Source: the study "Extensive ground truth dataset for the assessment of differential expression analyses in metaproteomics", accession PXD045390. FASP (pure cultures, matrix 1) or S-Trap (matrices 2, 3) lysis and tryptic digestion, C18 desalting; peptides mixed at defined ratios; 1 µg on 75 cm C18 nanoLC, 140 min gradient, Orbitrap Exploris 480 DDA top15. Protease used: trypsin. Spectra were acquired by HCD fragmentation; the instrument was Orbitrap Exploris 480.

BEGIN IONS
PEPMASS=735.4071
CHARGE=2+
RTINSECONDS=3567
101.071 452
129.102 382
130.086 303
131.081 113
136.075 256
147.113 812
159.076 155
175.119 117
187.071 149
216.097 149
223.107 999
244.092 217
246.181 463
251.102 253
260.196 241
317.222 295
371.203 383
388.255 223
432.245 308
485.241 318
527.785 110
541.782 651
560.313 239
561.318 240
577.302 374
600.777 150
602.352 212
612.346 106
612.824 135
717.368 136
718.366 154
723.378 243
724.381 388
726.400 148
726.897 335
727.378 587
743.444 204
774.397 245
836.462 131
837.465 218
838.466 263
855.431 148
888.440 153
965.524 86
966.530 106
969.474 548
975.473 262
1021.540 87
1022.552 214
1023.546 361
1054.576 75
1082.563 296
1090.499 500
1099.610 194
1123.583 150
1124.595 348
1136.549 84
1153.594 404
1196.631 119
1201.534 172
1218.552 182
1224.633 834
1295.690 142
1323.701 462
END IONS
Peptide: RVDQLDQNLAAVK
Probability: 0.99
Mods: none | Monoisotopic mass: 1468.7998 Da | Mass error: -0.1 ppm | Intensity explained: 54% | Backbone bonds with an ion: 9 of 12 | Observed mass: 1468.800 Da | Residues the ladder does not order: R1-D3, Q4-L5
Identified fragments: 147.113 y1 | 246.181 y2 | 317.222 y3 | 388.255 y4 | 743.444 y7 | 1099.610 y10 | 371.203 b3 | 612.346 b5 | 727.378 b6 | 855.431 b7 | 969.474 b8 | 485.241 b8++ | 1082.563 b9 | 541.782 b9++ | 1153.594 b10 | 577.302 b10++ | 1224.633 b11 | 612.824 b11++ | 1323.701 b12 | 129.102 y1-H2O | 130.086 y1-NH3 | 1196.631 y11-H2O | 1295.690 y12-H2O | 726.400 prec-H2O++ | 726.897 prec-NH3++ | 216.097 int(DQ-CO) | 244.092 int(DQ) | 101.071 immonium Q
Probable co-eluting peptide: SYQDSNGDGIGDLK [z=2] - 251.102 b2 | 260.196 y2 | 432.245 y4 | 602.352 y6 | 774.397 y8 | 888.440 y9 | 975.473 y10 | 1090.499 y11 | 1218.552 y12